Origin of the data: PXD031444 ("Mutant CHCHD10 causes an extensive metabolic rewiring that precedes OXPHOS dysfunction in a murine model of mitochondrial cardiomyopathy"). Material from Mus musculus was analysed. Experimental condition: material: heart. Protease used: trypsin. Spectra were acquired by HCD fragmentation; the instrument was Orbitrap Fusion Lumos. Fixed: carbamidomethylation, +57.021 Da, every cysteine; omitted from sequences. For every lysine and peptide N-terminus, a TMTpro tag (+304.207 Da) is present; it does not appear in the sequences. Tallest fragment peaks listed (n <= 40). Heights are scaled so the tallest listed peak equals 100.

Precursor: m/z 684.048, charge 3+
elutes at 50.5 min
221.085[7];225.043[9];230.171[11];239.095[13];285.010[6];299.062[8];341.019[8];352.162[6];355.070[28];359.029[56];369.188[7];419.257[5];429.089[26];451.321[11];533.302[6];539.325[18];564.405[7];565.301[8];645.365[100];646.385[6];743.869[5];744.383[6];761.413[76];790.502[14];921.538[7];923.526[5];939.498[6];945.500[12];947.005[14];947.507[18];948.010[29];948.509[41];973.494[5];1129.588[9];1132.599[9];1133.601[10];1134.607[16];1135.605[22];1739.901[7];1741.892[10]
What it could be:
1) NNLDPDRMPEIK 99%
Modified residues: only the fixed ones | Molecular formula: C76[13C]14H150N20[15N]4O27S | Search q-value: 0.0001 | Taxon: Mus musculus | Observed mass: 2049.122 Da
Assignments:
- int(PDR), 369.188
- b1, 419.257
- y1, 451.321
- b2, 533.302
- y6^2, 539.325
- y2, 564.405
- b7^2, 565.301
- y8^2, 645.365
- b3, 646.385
- b10^2, 743.869
- b4-NH3, 744.383
- b4, 761.413
- y4, 790.502
- y5, 921.538
- a6, 945.500
- b6, 973.494
- b7, 1129.588